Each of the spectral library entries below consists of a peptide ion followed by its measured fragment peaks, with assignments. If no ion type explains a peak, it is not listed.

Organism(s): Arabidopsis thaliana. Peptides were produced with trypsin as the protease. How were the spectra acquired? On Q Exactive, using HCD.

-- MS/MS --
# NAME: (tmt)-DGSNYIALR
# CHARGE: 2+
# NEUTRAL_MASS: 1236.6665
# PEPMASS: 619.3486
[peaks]
#1 mz 112.088 abund 12 "immonium R-NH3"
#2 mz 136.077 abund 43 "immonium Y"
#3 mz 157.136 abund 10 "internal IA-CO"
#4 mz 158.094 abund 19 "y1-NH3"
#5 mz 175.121 abund 83 "y1"
#6 mz 185.131 abund 8 "internal IA"
#7 mz 230.173 abund 85 "intact tag"
#8 mz 259.108 abund 6 "internal GSN"
#9 mz 271.179 abund 13 "y2-NH3"
#10 mz 342.218 abund 6 "y3-NH3"
#11 mz 345.202 abund 90 "b1"
#12 mz 359.245 abund 7 "y3"
#13 mz 422.169 abund 5 "internal GSNY"
#14 mz 472.331 abund 6 "y4"
#15 mz 489.251 abund 7 "b3"
#16 mz 603.299 abund 46 "b4"
#17 mz 738.374 abund 23 "a5"
#18 mz 766.365 abund 60 "b5"
#19 mz 851.461 abund 10 "a6"
#20 mz 876.471 abund 6 "y8-NH3"
#21 mz 879.447 abund 20 "b6"
#22 mz 893.497 abund 100 "y8"
#23 mz 950.486 abund 26 "b7"
Match probability: 0.99

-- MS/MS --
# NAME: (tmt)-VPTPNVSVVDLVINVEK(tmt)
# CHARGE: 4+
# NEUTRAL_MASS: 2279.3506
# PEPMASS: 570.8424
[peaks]
#1 mz 159.112 abund 10 "internal VS-CO"
#2 mz 187.106 abund 19 "internal VS"
#3 mz 201.122 abund 12 "internal DL-CO"
#4 mz 212.102 abund 31 "internal PN"
#5 mz 228.132 abund 11 "internal IN"
#6 mz 229.117 abund 13 "internal DL"
#7 mz 230.168 abund 43 "intact tag"
#8 mz 301.245 abund 10 "a1"
#9 mz 314.170 abund 14 "internal VVD"
#10 mz 328.186 abund 18 "internal VDL"
#11 mz 329.238 abund 36 "b1"
#12 mz 376.273 abund 74 "y1"
#13 mz 401.200 abund 11 "internal SVVD"
#14 mz 487.296 abund 9 "y2-H2O"
#15 mz 505.315 abund 100 "y2"
#16 mz 509.325 abund 16 "b3-H2O"
#17 mz 527.335 abund 75 "b3"
#18 mz 604.385 abund 31 "y3"
#19 mz 701.404 abund 16 "y4-NH3"
#20 mz 718.417 abund 40 "y4"
#21 mz 738.427 abund 50 "b5"
#22 mz 814.491 abund 9 "y5-NH3"
#23 mz 831.518 abund 29 "y5"
#24 mz 837.501 abund 15 "b6"
#25 mz 906.519 abund 25 "b7-H2O"
#26 mz 924.537 abund 11 "b7"
Match probability: 0.99

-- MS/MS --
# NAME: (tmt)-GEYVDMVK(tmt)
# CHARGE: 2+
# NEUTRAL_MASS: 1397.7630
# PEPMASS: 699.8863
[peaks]
#1 mz 136.075 abund 6 "immonium Y"
#2 mz 230.169 abund 100 "intact tag"
#3 mz 259.196 abund 5 "a1"
#4 mz 287.190 abund 12 "b1"
#5 mz 376.274 abund 64 "y1"
#6 mz 388.236 abund 16 "a2"
#7 mz 416.232 abund 34 "b2"
#8 mz 475.341 abund 20 "y2"
#9 mz 551.299 abund 13 "a3"
#10 mz 579.297 abund 26 "b3"
#11 mz 606.383 abund 35 "y3"
#12 mz 650.368 abund 6 "a4"
#13 mz 678.363 abund 13 "b4"
#14 mz 721.406 abund 18 "y4"
#15 mz 793.388 abund 60 "b5"
#16 mz 820.477 abund 5 "y5"
#17 mz 924.432 abund 15 "b6"
#18 mz 983.538 abund 5 "y6"
#19 mz 1023.493 abund 7 "b7"
Match probability: 0.99

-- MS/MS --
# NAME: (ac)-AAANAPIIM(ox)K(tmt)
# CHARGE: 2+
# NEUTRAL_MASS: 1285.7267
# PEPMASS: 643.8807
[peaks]
#1 mz 185.094 abund 37 "b2"
#2 mz 228.138 abund 5 "a3"
#3 mz 230.174 abund 100 "intact tag"
#4 mz 256.134 abund 22 "b3"
#5 mz 370.180 abund 7 "b4"
#6 mz 376.281 abund 45 "y1"
#7 mz 441.217 abund 7 "b5"
#8 mz 459.320 abund 11 "y2-CH4SO"
#9 mz 523.326 abund 8 "y2"
#10 mz 572.409 abund 12 "y3-CH4SO"
#11 mz 636.405 abund 7 "y3"
#12 mz 782.539 abund 18 "y5-CH4SO"
#13 mz 846.546 abund 5 "y5"
Match probability: 0.99

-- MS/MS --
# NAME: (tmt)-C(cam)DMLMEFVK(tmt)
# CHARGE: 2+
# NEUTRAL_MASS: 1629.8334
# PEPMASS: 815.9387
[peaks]
#1 mz 120.083 abund 13 "immonium F"
#2 mz 133.045 abund 4 "immonium C(cam)"
#3 mz 230.174 abund 100 "intact tag"
#4 mz 362.213 abund 9 "a1"
#5 mz 376.282 abund 49 "y1"
#6 mz 390.204 abund 7 "b1"
#7 mz 475.354 abund 16 "y2"
#8 mz 505.236 abund 40 "b2"
#9 mz 622.420 abund 16 "y3"
#10 mz 636.280 abund 28 "b3"
#11 mz 721.370 abund 6 "a4"
#12 mz 749.363 abund 27 "b4"
#13 mz 751.477 abund 10 "y4"
#14 mz 880.406 abund 15 "b5"
#15 mz 881.422 abund 6 "b5 13C"
#16 mz 882.510 abund 14 "y5"
#17 mz 981.451 abund 5 "a6"
#18 mz 995.594 abund 5 "y6"
#19 mz 1009.451 abund 27 "b6"
#20 mz 1126.648 abund 10 "y7"
#21 mz 1156.517 abund 21 "b7"
#22 mz 1255.581 abund 6 "b8"
Match probability: 0.99